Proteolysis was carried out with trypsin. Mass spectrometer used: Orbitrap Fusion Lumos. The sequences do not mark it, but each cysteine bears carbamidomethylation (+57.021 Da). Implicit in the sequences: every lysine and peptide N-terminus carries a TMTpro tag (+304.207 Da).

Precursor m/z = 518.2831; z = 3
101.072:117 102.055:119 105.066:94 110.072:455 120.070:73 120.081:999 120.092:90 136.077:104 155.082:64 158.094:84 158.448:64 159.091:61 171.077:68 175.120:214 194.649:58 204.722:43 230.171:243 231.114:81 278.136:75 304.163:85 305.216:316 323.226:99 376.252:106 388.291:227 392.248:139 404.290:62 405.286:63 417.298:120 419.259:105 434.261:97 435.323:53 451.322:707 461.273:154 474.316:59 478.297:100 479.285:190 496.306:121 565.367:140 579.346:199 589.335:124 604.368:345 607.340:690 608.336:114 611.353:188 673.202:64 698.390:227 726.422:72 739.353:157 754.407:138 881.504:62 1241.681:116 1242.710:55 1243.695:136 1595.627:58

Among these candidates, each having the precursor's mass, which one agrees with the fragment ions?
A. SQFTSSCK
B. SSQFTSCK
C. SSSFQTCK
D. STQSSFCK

It's B: SSQFTSCK.

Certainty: 99%
Fragment matches: 101.072 = imm(Q), 120.081 = imm(F), 305.216 = intact tag, 392.248 = b1, 451.322 = y1, 461.273 = b2-H2O, 479.285 = b2, 579.346 = a3, 589.335 = b3-H2O, 607.340 = b3, 611.353 = y2, 698.390 = y3, 754.407 = b4